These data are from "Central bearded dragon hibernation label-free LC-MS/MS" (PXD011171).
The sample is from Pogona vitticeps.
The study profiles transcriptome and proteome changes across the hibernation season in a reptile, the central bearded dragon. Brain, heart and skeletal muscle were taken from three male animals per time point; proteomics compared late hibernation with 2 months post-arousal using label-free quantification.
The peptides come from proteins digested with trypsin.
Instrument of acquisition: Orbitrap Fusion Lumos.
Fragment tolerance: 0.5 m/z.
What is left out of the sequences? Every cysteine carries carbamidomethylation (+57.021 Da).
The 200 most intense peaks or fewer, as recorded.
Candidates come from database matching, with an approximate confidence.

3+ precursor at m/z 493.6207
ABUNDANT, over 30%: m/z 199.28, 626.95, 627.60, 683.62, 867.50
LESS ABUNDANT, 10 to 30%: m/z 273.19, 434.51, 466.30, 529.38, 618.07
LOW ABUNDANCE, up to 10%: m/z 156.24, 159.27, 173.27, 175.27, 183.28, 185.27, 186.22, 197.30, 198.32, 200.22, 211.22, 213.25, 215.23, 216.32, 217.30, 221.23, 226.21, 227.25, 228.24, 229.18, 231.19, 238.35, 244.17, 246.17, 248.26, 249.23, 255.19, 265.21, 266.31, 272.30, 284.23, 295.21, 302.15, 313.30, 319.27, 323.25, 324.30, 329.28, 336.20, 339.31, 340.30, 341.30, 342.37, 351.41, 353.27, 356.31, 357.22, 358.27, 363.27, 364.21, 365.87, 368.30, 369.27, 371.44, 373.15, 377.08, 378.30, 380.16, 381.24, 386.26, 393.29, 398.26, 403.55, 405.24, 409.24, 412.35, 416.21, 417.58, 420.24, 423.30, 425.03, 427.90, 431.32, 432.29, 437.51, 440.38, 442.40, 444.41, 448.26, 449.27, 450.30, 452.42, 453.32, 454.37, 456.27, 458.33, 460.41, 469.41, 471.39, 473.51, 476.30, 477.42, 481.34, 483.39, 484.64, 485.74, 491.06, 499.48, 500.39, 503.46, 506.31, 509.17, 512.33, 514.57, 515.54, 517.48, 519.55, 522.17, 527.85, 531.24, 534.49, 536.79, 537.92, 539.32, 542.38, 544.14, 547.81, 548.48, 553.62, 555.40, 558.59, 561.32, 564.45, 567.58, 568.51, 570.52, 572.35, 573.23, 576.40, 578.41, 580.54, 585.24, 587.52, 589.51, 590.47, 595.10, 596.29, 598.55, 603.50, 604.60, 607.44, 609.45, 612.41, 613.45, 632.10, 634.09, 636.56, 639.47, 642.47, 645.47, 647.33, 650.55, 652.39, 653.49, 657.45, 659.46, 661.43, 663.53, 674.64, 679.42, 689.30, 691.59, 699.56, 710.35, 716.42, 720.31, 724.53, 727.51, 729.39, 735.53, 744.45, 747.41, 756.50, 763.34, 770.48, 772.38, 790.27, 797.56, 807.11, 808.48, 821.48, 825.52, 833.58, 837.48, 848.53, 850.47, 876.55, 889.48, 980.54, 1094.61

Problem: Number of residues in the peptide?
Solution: Number of residues: 13.

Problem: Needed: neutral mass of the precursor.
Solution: 1477.840 Da, from (m/z − 1.00728) × 3.

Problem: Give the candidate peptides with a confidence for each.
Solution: IIGTNLPLKPCPR [99%]

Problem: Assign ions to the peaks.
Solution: y(7) = 867.50 | y(11)(2+) = 626.95 | y(12)(2+) = 683.62 | a(2) = 199.28 | y(4) = 529.38 | y(7)(2+) = 434.51 | y(11)-18(2+) = 618.07 | y(12)-18(3+) or y(12)-17(3+) = 450.30 | b(2) = 227.25 | y(10)(2+) = 598.55 | y(5) = 657.45 | y(8)(2+) = 491.06 | y(6) = 770.48 | y(2)-17 = 255.19 | y(8) = 980.54 | y(9)(2+) = 547.81 | b(5) = 499.48 | b(11)(2+) = 604.60 | y(7)-17 = 850.47 | a(5) = 471.39 | b(3)-18 = 266.31 | y(9) = 1094.61 | y(5)(2+) = 329.28 | y(2) = 272.30 | b(5)+i = 500.39

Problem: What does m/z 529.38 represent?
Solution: m/z 529.38 is identified as y(4), representing the last 4 residues (PCPR), charge 1+.

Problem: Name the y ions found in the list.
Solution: y2, y4, y5, y6, y7, y8, y9, y10, y11 and y12.

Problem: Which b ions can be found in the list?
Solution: b2, b5 and b11.

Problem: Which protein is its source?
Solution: Mitochondrial fission regulator (MTFR1L, A0ABM5ETG7), residues 24 to 36.